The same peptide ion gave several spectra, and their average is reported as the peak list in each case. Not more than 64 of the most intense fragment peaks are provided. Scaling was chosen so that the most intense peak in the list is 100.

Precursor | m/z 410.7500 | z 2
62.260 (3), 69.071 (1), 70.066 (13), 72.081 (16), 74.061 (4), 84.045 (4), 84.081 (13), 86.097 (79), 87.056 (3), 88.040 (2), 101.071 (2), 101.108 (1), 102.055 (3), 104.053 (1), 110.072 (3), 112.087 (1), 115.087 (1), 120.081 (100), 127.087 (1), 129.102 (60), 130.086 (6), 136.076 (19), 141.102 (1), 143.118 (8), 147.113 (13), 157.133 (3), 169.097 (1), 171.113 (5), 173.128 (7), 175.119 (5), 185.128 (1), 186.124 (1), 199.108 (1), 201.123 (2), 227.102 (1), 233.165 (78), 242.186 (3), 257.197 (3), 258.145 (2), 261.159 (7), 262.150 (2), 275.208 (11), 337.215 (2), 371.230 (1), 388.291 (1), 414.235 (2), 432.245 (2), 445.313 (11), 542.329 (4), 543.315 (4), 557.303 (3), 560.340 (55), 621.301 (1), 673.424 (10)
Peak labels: imm(F) = 120.081 | imm(L/I) = 86.097 | a2 = 233.165 | y1-H2O = 129.102 | y5 = 560.340 | imm(K-NH3) = 84.081 | y1 = 147.113 | y2 = 275.208 | y4 = 445.313 | y6 = 673.424 | int GL-CO = 143.118 | b2 = 261.159 | y1-NH3 = 130.086 | int GL = 171.113 | y5-NH3 = 543.315 | int LK = 242.186 | y2-H2O = 257.197 | int N[+0.9840]GLK = 414.235 | y6 2+ = 337.215 | y3 = 388.291 | imm(K) = 101.108
Best hit: FIN[+0.9840]GLKK - almost certain, 99%
Mods: deamidation on N3
Elemental formula: C39H65N9O10
Matched intensity: 80%
Backbone bonds with an ion: 6 of 6
Protein match: Large ribosomal subunit protein bL20 (rplT, P0A7L3)
Taxon: Escherichia coli
Residues whose order the peaks leave open: none

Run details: Sample species: Escherichia coli. Acquired with HCD fragmentation.